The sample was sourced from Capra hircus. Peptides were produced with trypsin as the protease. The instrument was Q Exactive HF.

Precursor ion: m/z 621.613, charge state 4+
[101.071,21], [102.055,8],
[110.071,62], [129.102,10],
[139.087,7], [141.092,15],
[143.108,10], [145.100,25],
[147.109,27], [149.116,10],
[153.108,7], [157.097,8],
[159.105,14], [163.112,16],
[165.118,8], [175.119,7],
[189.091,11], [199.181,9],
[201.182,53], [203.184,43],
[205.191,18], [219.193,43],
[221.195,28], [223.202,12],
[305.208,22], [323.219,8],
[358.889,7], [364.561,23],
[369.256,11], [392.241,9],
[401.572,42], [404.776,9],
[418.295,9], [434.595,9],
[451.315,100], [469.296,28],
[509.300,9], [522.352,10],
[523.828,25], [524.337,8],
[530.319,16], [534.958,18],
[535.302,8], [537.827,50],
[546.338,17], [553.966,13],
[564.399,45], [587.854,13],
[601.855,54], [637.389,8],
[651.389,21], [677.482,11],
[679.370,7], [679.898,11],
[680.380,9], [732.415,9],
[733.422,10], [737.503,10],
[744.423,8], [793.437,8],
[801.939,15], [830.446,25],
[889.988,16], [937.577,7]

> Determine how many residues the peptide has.
It contains 14 residues.

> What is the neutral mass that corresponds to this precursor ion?
2482.423 Da, which is the difference m/z − 1.00728 multiplied by 4.

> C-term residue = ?
Lysine, i.e. K.

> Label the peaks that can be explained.
- 101.071: immonium Q
- 102.055: immonium E
- 110.071: immonium H
- 129.102: internal VG-CO
- 157.097: internal VG
- 305.208: tag ion
- 358.889: b4^3
- 369.256: b1^2
- 401.572: b5^3
- 404.776: b2^2
- 434.595: b6^3
- 451.315: y1
- 469.296: b3^2
- 534.958: b9^3
- 537.827: b4^2
- 553.966: b10^3
- 564.399: y2
- 601.855: b5^2
- 651.389: b6^2
- 677.482: y3
- 679.898: b7^2
- 737.503: b1
- 744.423: b8^2
- 801.939: b9^2
- 830.446: b10^2

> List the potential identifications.
[+304.2054]-K[+304.2054]AEHQVGEDGFLLK[+304.2054]
ID confidence: secure

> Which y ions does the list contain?
y1, y2 and y3.

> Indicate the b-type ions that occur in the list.
b1, b2, b3, b4, b5, b6, b7, b8, b9 and b10.

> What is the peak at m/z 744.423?
m/z 744.423 = b8^2; the first 8 residues (KAEHQVGE), charge 2+.